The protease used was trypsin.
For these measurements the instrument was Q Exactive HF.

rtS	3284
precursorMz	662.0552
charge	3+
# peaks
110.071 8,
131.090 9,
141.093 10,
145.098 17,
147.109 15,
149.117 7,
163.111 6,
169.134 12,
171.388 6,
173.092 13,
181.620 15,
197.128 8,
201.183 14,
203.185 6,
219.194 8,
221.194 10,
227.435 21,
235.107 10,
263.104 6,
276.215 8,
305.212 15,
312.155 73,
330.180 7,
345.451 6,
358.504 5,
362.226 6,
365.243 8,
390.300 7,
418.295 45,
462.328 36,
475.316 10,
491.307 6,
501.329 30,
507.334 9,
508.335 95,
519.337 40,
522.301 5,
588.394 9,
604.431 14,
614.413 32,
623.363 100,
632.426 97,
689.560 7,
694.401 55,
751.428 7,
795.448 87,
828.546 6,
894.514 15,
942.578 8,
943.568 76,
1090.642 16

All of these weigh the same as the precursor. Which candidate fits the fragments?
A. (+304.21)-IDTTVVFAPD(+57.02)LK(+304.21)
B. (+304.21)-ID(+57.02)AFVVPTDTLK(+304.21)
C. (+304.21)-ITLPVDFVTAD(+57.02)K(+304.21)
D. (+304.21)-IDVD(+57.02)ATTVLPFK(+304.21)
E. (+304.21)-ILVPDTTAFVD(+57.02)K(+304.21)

C, which is (+304.21)-ITLPVDFVTAD(+57.02)K(+304.21).

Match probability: 90%
Peak labels:
623.363,y2
694.401,y3
795.448,y4
894.514,y5
418.295,b1
519.337,b2
632.426,b3
828.546,b5
943.568,b6
1090.642,b7
501.329,b2-H2O
614.413,b3-H2O
390.300,a1
604.431,a3
145.098,internal TA-CO
169.134,internal PV-CO
173.092,internal TA
197.128,internal PV
235.107,internal DF-CO
263.104,internal DF
312.155,internal PVD
305.212,tag ion